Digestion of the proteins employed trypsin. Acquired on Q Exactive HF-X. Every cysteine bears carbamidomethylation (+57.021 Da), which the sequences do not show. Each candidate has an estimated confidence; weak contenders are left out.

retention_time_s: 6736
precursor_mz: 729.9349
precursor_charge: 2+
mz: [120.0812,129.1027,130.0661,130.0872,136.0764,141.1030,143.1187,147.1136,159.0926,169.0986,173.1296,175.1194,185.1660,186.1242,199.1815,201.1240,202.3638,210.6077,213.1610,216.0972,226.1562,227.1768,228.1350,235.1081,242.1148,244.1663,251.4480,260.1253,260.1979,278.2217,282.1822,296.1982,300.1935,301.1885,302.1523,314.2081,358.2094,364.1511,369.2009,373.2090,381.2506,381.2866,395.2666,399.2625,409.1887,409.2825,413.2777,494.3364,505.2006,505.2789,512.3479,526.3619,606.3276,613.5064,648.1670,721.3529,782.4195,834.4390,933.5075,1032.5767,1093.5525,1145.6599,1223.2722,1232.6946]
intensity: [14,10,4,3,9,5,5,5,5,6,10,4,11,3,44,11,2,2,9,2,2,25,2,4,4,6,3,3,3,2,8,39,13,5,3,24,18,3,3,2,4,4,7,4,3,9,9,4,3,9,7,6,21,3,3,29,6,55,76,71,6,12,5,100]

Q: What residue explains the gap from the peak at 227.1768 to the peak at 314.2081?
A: The residue mass of serine (S) is 87.0320, which matches the gap of 87.0313.

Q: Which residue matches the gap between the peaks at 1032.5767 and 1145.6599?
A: Measured gap 113.0832 versus residue mass 113.0841: a match to leucine or isoleucine (L/I).

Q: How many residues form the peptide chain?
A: 14 residues in total.

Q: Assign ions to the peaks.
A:
- imm. F, 120.0812
- y1-H2O+, 129.1027
- y1-NH3+, 130.0872
- y1+, 147.1136
- internal IS-CO, 173.1296
- internal IV-CO, 185.1660
- a2+, 199.1815
- internal IS, 201.1240
- internal IV, 213.1610
- y2-H2O+, 226.1562
- b2+, 227.1768
- y2+, 244.1663
- internal SIV-H2O, 282.1822
- b3-H2O+, 296.1982
- internal SIV, 300.1935
- y3+, 301.1885
- b3+, 314.2081
- y4+, 358.2094
- internal DTF, 364.1511
- internal SIVV, 399.2625
- b4-H2O+, 409.2825
- internal ISIV, 413.2777
- y5+, 505.2789
- b5+, 526.3619
- y6+, 606.3276
- y7+, 721.3529
- y8+, 834.4390
- y9+, 933.5075
- y10+, 1032.5767
- y11+, 1145.6599
- y12+, 1232.6946

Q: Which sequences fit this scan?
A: {"IISIVVLDTFGGPK": "99%"}

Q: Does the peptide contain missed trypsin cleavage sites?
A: Missed cleavages: none.

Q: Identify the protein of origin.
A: Protein CREG1 (LOC551913, A0A7M7MSF1), residues 227 to 240.